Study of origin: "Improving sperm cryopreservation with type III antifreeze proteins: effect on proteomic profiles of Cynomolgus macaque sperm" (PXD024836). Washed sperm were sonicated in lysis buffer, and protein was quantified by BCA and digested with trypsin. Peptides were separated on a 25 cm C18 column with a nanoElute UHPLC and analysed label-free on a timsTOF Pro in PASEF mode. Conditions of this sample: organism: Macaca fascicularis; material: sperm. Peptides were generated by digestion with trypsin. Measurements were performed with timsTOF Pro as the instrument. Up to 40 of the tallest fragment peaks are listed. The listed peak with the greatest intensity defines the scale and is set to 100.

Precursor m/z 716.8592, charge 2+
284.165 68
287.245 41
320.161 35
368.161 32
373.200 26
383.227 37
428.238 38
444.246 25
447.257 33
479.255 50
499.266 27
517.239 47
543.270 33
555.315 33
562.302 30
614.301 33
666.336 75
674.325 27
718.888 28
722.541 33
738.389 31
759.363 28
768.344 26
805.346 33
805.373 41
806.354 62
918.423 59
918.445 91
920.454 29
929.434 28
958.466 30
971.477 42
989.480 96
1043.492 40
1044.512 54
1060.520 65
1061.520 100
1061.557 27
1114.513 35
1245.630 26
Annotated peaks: 447.26 -> y4, 805.37 -> y7 +DEN, 918.45 -> y8 +L, 989.48 -> y9 +A, 1060.52 -> y10 +A, 666.34 -> y13++ +SLA, 373.20 -> b4, 444.25 -> b5 +A, 971.48 -> y9-H2O, 1043.49 -> y10-NH3, 1114.51 -> y11-NH3, 614.30 -> y12-NH3++, 284.17 -> b3-H2O
Rank 1: TSLAAALDENKDGK
Probability correct: 0.90
PTMs: none | Elemental formula: C59H101N17O24 | Calculated monoisotopic mass: 1431.7205 Da | Explained intensity: 40% | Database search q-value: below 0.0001